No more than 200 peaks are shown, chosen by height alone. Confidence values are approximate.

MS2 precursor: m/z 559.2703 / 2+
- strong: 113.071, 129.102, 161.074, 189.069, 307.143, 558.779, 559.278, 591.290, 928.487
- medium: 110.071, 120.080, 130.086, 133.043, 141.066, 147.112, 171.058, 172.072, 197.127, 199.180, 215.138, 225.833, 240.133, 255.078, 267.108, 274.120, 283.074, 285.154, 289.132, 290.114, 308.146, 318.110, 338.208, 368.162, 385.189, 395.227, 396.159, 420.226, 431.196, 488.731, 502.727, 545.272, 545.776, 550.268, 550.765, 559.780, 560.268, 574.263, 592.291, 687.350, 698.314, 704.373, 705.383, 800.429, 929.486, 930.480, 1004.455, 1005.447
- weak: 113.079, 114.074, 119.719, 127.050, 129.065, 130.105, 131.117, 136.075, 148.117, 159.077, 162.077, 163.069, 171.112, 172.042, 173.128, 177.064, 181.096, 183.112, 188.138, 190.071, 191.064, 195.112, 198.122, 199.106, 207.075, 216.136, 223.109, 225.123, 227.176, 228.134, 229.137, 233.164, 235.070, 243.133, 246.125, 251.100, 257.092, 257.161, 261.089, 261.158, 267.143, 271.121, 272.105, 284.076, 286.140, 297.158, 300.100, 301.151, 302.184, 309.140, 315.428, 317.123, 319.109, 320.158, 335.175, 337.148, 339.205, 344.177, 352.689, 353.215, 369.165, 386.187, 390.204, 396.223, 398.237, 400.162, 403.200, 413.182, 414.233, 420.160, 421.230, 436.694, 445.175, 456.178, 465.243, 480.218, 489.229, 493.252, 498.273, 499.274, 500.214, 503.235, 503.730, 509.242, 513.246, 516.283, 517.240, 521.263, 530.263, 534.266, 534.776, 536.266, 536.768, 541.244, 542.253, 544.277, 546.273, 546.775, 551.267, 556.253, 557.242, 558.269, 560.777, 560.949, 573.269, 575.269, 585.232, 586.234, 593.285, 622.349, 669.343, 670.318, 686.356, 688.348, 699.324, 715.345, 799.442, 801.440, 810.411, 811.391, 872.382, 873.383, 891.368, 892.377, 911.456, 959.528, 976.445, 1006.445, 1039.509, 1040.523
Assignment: no confident match

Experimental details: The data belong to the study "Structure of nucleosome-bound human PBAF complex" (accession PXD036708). Organism: Homo sapiens. Sample details: strain: Expi293F; material: purified recombinant PBAF complex bound to acetylated nucleosome; treatment: DSS cross-linking with ADP-BeF3. Proteins were proteolysed with trypsin. MS/MS on Q Exactive, fragmentation by HCD.